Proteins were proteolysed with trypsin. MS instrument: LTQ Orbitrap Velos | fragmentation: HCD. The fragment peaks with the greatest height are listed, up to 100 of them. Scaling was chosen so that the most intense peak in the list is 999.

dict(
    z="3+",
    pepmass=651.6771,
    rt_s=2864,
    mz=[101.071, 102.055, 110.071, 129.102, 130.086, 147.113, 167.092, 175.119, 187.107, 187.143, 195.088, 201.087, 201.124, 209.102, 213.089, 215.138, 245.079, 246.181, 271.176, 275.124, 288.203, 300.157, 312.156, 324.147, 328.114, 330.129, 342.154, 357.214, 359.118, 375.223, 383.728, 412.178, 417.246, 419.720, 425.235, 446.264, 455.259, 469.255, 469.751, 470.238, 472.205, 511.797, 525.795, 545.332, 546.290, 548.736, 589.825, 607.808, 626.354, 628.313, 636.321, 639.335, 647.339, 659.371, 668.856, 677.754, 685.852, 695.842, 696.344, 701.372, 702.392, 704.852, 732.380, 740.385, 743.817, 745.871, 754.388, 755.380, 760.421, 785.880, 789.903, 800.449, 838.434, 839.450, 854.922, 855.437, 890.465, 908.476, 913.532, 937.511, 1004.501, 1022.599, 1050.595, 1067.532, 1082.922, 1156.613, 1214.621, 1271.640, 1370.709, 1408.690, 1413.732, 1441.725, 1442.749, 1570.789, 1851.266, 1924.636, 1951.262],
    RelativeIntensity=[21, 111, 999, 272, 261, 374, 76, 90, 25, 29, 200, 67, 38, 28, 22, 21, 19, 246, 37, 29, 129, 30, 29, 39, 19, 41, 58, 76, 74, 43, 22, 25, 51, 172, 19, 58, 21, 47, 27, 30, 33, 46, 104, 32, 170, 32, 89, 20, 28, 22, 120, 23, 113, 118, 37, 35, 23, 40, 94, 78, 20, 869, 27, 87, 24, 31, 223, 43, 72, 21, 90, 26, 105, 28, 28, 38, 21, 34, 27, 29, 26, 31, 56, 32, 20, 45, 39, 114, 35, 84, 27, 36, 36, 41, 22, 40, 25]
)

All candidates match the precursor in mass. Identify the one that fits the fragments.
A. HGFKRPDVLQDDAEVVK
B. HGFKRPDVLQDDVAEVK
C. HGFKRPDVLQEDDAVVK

Result: B, HGFKRPDVLQDDVAEVK.

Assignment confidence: 99%
Peak identities: 101.07 = immonium Q | 102.06 = immonium E | 110.07 = immonium H | 129.10 = y1-H2O | 130.09 = y1-NH3 | 147.11 = y1 | 167.09 = a2 | 195.09 = b2 | 201.09 = internal AE | 213.09 = internal PD | 246.18 = y2 | 300.16 = internal VAE | 312.16 = internal PDV | 324.15 = b3-H2O | 330.13 = internal DDV | 342.15 = b3 | 357.21 = y3-H2O | 359.12 = internal QDD | 375.22 = y3 | 419.72 = b7 2+ | 446.26 = y4 | 469.26 = b8 2+ | 472.21 = internal LQDD | 525.80 = b9 2+ | 545.33 = y5 | 589.83 = b10 2+ | 626.35 = b5 | 647.34 = b11 2+ | 695.84 = b12-H2O 2+ | 696.34 = b12-NH3 2+ | 704.85 = b12 2+ | 745.87 = b13-NH3 2+ | 754.39 = b13 2+ | 789.90 = b14 2+ | 838.43 = b7 | 908.48 = y16 2+ | 937.51 = b8 | 1050.60 = b9 | 1408.69 = b12